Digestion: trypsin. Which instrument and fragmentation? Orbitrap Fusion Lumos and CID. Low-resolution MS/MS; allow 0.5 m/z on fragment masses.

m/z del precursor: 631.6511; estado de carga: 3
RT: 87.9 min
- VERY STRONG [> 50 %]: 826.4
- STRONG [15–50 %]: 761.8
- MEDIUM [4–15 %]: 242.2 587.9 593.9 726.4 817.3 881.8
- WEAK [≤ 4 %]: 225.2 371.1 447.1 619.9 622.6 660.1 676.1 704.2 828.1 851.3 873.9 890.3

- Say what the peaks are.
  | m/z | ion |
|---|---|
| 726.4 | y_13++ |
| 761.8 | y_14++ |
| 826.4 | y_15++ |
| 890.3 | y_16++ |
| 593.9 | y_16+++ |
| 242.2 | b_2 |
| 817.3 | y_15-H2O++ |

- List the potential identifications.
  * LQEATDALEAFGSLYHK | 99%